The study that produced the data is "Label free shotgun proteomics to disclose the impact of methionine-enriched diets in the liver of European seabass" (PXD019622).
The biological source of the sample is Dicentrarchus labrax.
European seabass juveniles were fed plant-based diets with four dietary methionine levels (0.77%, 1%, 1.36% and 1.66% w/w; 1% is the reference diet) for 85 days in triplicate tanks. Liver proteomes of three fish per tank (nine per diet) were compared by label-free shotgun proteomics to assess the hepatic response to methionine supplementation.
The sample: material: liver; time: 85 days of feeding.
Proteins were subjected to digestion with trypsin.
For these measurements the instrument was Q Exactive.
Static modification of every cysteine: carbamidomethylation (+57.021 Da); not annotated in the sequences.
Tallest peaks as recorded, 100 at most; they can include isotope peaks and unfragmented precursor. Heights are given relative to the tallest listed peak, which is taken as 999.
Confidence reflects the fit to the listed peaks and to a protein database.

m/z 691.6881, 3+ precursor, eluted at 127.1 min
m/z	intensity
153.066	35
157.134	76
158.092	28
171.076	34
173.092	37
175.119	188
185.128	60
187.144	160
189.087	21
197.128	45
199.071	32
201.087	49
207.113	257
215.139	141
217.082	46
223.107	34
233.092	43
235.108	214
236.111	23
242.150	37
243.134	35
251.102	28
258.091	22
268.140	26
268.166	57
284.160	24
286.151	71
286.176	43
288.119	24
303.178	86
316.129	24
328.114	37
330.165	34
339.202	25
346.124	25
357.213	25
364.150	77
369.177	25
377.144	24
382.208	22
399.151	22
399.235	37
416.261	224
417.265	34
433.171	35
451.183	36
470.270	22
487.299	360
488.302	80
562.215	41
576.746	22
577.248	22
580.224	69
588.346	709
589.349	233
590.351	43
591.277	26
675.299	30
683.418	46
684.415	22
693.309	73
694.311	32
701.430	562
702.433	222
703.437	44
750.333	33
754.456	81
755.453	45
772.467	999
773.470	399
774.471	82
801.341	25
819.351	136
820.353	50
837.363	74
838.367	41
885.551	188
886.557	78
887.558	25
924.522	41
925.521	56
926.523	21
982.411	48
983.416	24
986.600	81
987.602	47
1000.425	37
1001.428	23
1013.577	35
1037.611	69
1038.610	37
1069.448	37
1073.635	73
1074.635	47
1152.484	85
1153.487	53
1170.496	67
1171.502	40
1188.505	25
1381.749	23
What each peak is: 175.12 [y1 +R] | 303.18 [y2 +Q] | 416.26 [y3 +L] | 487.30 [y4 +A] | 588.35 [y5 +T] | 701.43 [y6 +L] | 772.47 [y7 +A] | 885.55 [y8 +I] | 986.60 [y9 +T] | 1073.64 [y10 +S] | 235.11 [b2 +YA] | 364.15 [b3 +E] | 451.18 [b4 +S] | 580.22 [b5 +E] | 693.31 [b6 +L] | 750.33 [b7 +G] | 837.36 [b8 +S] | 1000.43 [b9 +Y] | 1188.51 [b11 +ST] | 158.09 [y1-NH3] | 286.15 [y2-NH3] | 399.24 [y3-NH3] | 470.27 [y4-NH3] | 683.42 [y6-H2O] | 754.46 [y7-H2O] | 433.17 [b4-H2O] | 562.22 [b5-H2O] | 675.30 [b6-H2O] | 819.35 [b8-H2O] | 982.41 [b9-H2O] | 1069.45 [b10-H2O] | 1170.50 [b11-H2O] | 207.11 [a2] | 157.13 [IA-CO internal] | 171.08 [ST-H2O internal] | 173.09 [TA internal] | 185.13 [IA internal] | 187.14 [TI-CO internal] | 189.09 [ST internal] | 197.13 [TI-H2O internal] | 199.07 [ES-H2O internal] | 201.09 [AE internal] | 215.14 [TI internal] | 217.08 [ES internal] | 223.11 [SY-CO internal] | 233.09 [SY-H2O internal] | 242.15 [LQ internal] | 243.13 [EL internal] | 251.10 [SY internal] | 268.17 [TIA-H2O internal] | 286.18 [TIA internal] | 288.12 [AES internal] | 328.11 [ESE-H2O internal] | 330.17 [SEL internal] | 346.12 [ESE internal] | 357.21 [ALTA internal] | 236.11 [b2 13C] | 417.27 [y3 13C] | 488.30 [y4 13C] | 589.35 [y5 13C] | 590.35 [y5 13C2] | 684.42 [y6-H2O 13C] | 694.31 [b6 13C] | 702.43 [y6 13C] | 703.44 [y6 13C2] | 755.45 [y7-H2O 13C] | 773.47 [y7 13C] | 774.47 [y7 13C2] | 820.35 [b8-H2O 13C] | 838.37 [b8 13C] | 886.56 [y8 13C] | 887.56 [y8 13C2] | 983.42 [b9-H2O 13C] | 987.60 [y9 13C] | 1001.43 [b9 13C] | 1074.64 [y10 13C] | 1171.50 [b11-H2O 13C]
Potential peptides:
1) YAESELGSYSTIALTALQR	almost certain
Modifications: none
Precursor mass error: -0.1 ppm
Share of listed intensity explained: 91%
Protein: Vitellogenin domain-containing protein (mttp, A0A8C4DHA7)
Organism: Dicentrarchus labrax
Neutral mass: 2072.042 Da
Order not fixed by the main ion series: Y1-A2